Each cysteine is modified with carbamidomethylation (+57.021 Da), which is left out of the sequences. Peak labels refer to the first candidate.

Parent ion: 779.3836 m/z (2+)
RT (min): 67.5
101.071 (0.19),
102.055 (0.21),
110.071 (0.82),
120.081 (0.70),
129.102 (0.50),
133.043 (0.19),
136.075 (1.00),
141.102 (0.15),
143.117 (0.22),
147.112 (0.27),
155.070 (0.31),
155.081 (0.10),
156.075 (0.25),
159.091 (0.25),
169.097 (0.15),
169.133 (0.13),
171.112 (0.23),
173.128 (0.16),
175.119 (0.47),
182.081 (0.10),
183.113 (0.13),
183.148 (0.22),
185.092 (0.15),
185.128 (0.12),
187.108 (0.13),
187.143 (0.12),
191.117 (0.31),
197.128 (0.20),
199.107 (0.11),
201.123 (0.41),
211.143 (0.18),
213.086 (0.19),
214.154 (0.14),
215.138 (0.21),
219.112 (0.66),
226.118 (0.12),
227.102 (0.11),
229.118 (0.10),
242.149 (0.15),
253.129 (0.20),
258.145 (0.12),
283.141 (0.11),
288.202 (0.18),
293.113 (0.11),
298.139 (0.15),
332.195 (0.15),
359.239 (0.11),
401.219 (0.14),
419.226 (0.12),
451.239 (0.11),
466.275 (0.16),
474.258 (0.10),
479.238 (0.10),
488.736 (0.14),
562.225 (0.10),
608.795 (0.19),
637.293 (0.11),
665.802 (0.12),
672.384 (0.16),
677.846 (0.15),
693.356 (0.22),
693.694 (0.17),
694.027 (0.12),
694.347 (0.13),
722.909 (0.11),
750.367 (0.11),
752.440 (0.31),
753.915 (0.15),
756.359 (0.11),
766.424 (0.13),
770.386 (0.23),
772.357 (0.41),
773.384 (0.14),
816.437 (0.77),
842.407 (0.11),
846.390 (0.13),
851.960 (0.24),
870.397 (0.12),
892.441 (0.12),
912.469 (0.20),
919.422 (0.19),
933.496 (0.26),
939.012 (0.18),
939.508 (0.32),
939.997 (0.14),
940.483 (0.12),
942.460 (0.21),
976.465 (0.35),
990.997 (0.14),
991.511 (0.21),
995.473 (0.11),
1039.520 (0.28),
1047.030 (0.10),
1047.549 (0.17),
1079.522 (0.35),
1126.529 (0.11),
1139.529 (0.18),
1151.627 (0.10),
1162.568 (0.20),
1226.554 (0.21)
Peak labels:
136.08	Imm-Y
816.44	y8
120.08	Imm-F
219.11	b2
175.12	y1
976.47	y9
752.44	y8-CH4SO
191.12	a2
1226.55	y11
912.47	y9-CH4SO
1162.57	y11-CH4SO
133.04	Imm-C(cam)
1139.53	y10
288.20	y2
332.20	b3
488.74	y9^2+
401.22	b4-H2O
419.23	b4
359.24	y3
Likeliest peptide: AFLSYCPGM(ox)GVALR
Match confidence: very strong
Modified residues: oxidation on M9
Chemical formula: C69H108N18O19S2
Precursor mass error: +3.0 ppm
Bond coverage: 8 of 13

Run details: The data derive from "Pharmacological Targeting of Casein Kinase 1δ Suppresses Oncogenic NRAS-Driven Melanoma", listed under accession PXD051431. The sample comes from Homo sapiens. Conditions of this sample: material: cells; treatment: bait: FLAG-S-USP46; extract: tandem affinity purification (anti-FLAG then S-protein). Digestion of the proteins employed trypsin. Fragmentation was carried out by HCD, with Q Exactive as the instrument.